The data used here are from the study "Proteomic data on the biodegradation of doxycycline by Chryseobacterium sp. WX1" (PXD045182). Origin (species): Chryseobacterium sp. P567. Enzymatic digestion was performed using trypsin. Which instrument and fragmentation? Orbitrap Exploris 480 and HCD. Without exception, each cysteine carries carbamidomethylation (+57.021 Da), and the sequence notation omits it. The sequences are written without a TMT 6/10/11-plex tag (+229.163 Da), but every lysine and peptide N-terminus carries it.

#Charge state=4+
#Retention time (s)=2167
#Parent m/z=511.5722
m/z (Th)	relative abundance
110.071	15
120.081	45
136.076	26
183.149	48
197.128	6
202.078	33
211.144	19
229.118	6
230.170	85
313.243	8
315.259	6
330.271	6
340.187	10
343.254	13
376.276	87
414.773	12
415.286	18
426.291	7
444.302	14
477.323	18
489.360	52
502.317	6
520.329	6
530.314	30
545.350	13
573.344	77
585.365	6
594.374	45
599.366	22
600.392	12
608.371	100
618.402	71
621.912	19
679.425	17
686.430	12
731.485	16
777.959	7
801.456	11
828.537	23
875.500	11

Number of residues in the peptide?
Residues: 12.

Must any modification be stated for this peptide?
Yes. To report: deamidation on N5 and deamidation on Q10.

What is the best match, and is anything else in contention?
{"LTELN[Deamidated]GKPIQ[Deamidated]LK": "high"}

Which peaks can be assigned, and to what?
376.28 (y1) | 489.36 (y2) | 618.40 (y3) | 731.49 (y4) | 828.54 (y5) | 414.77 (y5 2+) | 621.91 (y7 2+) | 679.43 (y8 2+) | 343.25 (b1) | 444.30 (b2) | 573.34 (b3) | 686.43 (b4) | 801.46 (b5) | 608.37 (b7 2+) | 777.96 (b10 2+) | 600.39 (y3-H2O) | 426.29 (b2-H2O) | 599.37 (b7-H2O 2+) | 315.26 (a1) | 545.35 (a3) | 183.15 (internal-PI-CO) | 211.14 (internal-PI) | 229.12 (internal-LN[Deamidated]) | 340.19 (internal-PIQ[Deamidated]) | 415.29 (internal-GK) | 530.31 (internal-N[Deamidated]GK) | 230.17 (tag ion)

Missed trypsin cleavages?
Missed cleavages: none.

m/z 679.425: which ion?
You are looking at y8 2+ at m/z 679.425, which corresponds to the last 8 residues (NGKPIQLK), charge 2+.

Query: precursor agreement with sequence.
Theoretical m/z = 511.5722, thus error = +0.1 ppm.